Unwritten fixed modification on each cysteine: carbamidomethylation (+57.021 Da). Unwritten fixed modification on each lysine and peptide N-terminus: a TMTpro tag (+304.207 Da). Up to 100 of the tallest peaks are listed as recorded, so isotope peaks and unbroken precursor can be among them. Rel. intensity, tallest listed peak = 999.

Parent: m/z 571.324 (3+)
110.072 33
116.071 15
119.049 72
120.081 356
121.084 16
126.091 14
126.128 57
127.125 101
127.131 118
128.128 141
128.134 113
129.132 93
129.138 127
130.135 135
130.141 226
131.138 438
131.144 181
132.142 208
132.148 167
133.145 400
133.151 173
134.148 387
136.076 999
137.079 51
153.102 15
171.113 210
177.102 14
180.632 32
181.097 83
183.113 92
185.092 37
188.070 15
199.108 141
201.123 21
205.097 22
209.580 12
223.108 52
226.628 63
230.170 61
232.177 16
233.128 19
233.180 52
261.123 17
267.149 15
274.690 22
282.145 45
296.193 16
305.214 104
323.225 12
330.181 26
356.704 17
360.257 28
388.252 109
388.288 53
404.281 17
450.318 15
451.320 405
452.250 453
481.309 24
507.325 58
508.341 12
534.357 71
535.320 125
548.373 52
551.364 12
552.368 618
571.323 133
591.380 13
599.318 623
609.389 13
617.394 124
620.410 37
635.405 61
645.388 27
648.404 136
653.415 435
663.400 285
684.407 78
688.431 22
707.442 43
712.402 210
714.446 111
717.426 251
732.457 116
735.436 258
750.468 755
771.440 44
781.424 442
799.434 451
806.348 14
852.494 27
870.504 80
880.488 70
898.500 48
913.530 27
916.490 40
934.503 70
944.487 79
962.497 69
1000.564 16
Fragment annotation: y1 451.320; y2 552.368; y3 653.415; y4 750.468; y5 913.530; y6 1000.564; b1 452.250; b2 599.318; b3 712.402; b4 799.434; b5 962.497; y2-H2O 534.357; y3-H2O 635.405; y4-H2O 732.457; b2-CH4SO 535.320; b3-CH4SO 648.404; b4-CH4SO 735.436; b4-H2O 781.424; b5-CH4SO 898.500; b5-H2O 944.487; a3 684.407; a4 771.440; a5 934.503; prec³⁺ 571.323; internal PT-CO 171.113; internal PT-H2O 181.097; internal LS-H2O 183.113; internal PT 199.108; internal LS 201.123; internal YP-CO 233.128; internal YP 261.123; Imm-F 120.081; Imm-Y 136.076; tag ion 305.214; tag reporter 126.128; tag reporter 127.125; tag reporter 127.131; tag reporter 128.128; tag reporter 128.134; tag reporter 129.132; tag reporter 129.138; tag reporter 130.135; tag reporter 130.141; tag reporter 131.138; tag reporter 131.144; tag reporter 132.142; tag reporter 132.148; tag reporter 133.145; tag reporter 133.151; tag reporter 134.148; Imm-F M+1 121.084; Imm-Y M+1 137.079
Potential peptides:
1. M[Oxidation]FLSYPTTK (confidence 0.99)
Modified residues: oxidation on M1; Explained intensity: 83%; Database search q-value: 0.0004; Residues the ladder does not order: none

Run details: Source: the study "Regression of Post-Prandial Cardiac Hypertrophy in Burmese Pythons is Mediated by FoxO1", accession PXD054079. The sample was prepared from Python bivittatus. Conditions of this sample: material: heart ventricle tissue; mixed: pooled feeding timepoints (TMT multiplex). Digestion: trypsin. The peptides were measured on Q Exactive HF-X. Peaks come from MaxQuant's processed lists, in which most multiply charged fragments are given as 1+.